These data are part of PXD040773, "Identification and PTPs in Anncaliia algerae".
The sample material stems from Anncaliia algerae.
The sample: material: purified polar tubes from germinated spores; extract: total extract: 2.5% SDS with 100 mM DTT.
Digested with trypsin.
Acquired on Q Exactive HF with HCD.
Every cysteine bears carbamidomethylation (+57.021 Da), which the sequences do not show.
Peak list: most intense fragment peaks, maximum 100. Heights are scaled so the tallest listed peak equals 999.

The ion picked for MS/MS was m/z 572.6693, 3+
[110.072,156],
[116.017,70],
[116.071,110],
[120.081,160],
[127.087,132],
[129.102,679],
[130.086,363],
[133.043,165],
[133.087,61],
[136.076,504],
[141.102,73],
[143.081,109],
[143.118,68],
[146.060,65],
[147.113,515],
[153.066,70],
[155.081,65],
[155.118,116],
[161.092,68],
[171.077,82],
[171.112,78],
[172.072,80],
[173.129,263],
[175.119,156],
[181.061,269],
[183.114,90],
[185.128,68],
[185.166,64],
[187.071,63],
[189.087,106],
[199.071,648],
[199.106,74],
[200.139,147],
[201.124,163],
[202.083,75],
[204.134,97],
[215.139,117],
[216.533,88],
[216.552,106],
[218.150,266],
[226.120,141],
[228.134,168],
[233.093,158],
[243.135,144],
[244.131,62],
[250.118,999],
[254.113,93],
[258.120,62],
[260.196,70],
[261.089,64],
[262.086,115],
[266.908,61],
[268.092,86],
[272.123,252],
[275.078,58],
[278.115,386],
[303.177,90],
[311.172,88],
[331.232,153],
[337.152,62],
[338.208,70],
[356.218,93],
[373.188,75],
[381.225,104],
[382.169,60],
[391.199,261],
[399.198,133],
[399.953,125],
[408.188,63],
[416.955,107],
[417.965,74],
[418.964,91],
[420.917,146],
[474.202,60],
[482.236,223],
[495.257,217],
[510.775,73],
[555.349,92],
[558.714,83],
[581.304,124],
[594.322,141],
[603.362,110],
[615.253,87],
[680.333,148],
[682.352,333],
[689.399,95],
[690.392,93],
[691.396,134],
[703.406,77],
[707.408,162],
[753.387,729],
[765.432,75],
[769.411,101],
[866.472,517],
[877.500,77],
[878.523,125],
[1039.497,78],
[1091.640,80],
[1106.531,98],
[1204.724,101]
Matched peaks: 147.11 = y1 +K; 381.23 = y3 +PH; 765.43 = y6 +QQK; 878.52 = y7 +I; 1091.64 = y9 +NV; 1204.72 = y10 +L; 228.13 = b2 +IN; 399.20 = b4 +GN; 129.10 = y1-H2O; 130.09 = y1-NH3; 382.17 = b4-NH3; 495.26 = b5-NH3; 200.14 = a2; 110.07 = immonium H
Putative peptide: INGNILNVIQQKPHK
Probability: 0.90
Could also be: n/a
Modifications: none
Monoisotopic mass: 1714.9842 Da
Matched intensity: 19%
Backbone bonds with an ion: 8 of 14
Observed mass: 1714.986 Da